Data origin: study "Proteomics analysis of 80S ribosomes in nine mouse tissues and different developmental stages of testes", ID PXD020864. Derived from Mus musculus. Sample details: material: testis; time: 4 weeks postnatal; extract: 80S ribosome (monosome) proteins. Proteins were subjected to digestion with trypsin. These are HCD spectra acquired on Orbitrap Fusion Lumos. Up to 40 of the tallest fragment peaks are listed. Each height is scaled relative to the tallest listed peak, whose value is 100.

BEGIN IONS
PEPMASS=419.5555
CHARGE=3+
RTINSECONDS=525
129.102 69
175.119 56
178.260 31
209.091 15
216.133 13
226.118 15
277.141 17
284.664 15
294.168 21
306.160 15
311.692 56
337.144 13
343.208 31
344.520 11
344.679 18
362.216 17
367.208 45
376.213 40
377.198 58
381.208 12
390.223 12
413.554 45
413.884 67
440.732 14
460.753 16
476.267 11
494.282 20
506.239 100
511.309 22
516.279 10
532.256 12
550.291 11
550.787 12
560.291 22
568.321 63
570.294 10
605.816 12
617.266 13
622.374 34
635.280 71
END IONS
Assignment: HRISKEEAMR
Estimated confidence: very high
Mods: none; Bonds covered: 8 of 9; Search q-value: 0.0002; Protein match: Large ribosomal subunit protein uL5 (Rpl11, Q9CXW4); Protein positions: 155-164; Taxon: Mus musculus
Fragment matches: y1 175.119, internal SK 216.133, b2-NH3 277.141, b2 294.168, y2 306.160, b5 2+ 311.692, b6-H2O 2+ 367.208, b6 2+ 376.213, y3 377.198, b3-NH3 390.223, precursor-H2O 3+ 413.554, precursor-NH3 3+ 413.884, b7 2+ 440.732, b4-H2O 476.267, b4 494.282, y4 506.239, y9 2+ 560.291, y5-H2O 617.266, b5 622.374, y5 635.280